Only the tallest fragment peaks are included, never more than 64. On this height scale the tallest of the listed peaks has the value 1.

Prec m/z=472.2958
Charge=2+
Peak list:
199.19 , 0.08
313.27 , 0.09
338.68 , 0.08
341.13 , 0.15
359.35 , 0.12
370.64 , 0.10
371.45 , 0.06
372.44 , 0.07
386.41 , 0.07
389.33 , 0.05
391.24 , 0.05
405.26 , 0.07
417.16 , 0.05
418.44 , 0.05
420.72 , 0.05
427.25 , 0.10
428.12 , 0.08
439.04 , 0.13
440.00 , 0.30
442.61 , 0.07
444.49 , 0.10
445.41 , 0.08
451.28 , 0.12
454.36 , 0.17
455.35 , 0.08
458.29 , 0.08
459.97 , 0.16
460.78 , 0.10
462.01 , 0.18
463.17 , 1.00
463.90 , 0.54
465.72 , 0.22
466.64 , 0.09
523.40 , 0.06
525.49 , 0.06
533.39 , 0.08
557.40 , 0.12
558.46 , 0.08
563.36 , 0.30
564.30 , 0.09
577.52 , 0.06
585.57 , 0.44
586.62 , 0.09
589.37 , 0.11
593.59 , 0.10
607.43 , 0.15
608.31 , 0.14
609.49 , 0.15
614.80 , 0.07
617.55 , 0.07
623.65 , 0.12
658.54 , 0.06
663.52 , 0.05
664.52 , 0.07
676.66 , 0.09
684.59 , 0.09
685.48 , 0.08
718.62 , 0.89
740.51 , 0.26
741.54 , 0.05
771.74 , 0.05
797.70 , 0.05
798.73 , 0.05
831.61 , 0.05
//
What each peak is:
585.57,y5+
771.74,y7+ +SV
386.41,y7++
797.70,b8+
454.36,b5-H2O+
359.35,y3+ or b4+
684.59,y6+ or b7+
463.17,parent-H2O++
586.62,y5+ isotope
Peptide call: GDSVIIVLK, 95%
Molecular formula: C43H78N10O13; Calculated mass: 942.5750 Da; Intensity explained: 23%; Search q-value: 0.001; Measured neutral mass: 942.577 Da; Order not fixed by the main ion series: G1-D2, S3-V4, I5-L8

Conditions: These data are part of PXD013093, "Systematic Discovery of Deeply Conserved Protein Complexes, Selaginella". The biological material was derived from Selaginella moellendorffii. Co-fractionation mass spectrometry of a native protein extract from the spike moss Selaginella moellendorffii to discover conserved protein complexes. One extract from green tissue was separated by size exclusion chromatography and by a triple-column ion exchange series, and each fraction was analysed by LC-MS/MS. Experimental condition: run type: fraction series; material: green tissue; extract: native protein extract, size exclusion chromatography; fraction: SEC fraction 04. Digestion enzyme: trypsin. Instrument = Orbitrap Fusion Lumos. MS2 resolution: low (0.5 m/z tolerance).